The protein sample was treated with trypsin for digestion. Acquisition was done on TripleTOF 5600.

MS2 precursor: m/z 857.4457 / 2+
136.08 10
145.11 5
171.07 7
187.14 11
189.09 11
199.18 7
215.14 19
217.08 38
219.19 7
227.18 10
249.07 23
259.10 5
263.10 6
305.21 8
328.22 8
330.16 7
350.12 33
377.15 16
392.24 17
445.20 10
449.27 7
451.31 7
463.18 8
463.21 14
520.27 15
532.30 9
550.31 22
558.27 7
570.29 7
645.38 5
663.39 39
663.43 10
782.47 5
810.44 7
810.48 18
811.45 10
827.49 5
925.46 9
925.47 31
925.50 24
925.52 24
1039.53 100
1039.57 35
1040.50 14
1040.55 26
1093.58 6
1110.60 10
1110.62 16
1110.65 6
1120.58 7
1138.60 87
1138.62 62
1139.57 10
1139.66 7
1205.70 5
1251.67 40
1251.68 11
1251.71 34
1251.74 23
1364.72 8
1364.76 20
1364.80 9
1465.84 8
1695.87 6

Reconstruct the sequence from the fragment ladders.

Precursor at m/z 857.4457 and 2+, hence neutral mass 1712.877 Da.

Start at 19.018 (water plus a proton) and follow the y series from the C-terminus:
y2 249.07: +230.05 = tentatively D + D
y3 350.12: +101.05 = T
y4 463.21: +113.09 = L/I
Spacing between the final y ion and MH+: 1250.67 = an unresolved gap

b ladder as read from the N-terminus, with a proton (1.007) as the base:
b1 392.24: +391.23 = S with the terminal +304.21
b2 449.27: +57.03 = G
b3 550.31: +101.04 = T
b4 663.39: +113.08 = L/I
b5 810.48: +147.09 = F
b6 925.50: +115.02 = D
b7 1039.53: +114.03 = N
b8 1138.60: +99.07 = V
b9 1251.68: +113.08 = L/I
b10 1364.76: +113.08 = L/I
Whole peptide (MH+, less water) minus the last b ion: 331.11 = an unresolved gap

So far the sequence reads (+304.21)-SGTLFDNVLLT[230.05 Da], with masses in place of the unread parts. L = Leu or Ile.

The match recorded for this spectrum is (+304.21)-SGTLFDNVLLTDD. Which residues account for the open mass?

Gap 230.05 -> DD (230.054)
Calculated mass 1712.878 Da; observed 1712.877 Da.

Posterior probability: 99%
Fragment assignments:
  187.14 int(TL-CO)
  189.09 int(TD-CO)
  199.18 int(LL-CO)
  215.14 int(TL)
  217.08 int(TD)
  227.18 int(LL)
  249.07 y2
  305.21 cleaved tag
  328.22 int(LLT)
  350.12 y3
  377.15 int(FDN)
  392.24 b1
  445.20 y4-H2O
  449.27 b2
  463.21 y4
  532.30 b3-H2O
  550.31 b3
  558.27 y5-H2O
  645.38 b4-H2O
  663.39 b4
  782.47 a5
  810.48 b5
  925.50 b6
  1039.53 b7
  1120.58 b8-H2O
  1138.60 b8
  1251.68 b9
  1364.76 b10
  1465.84 b11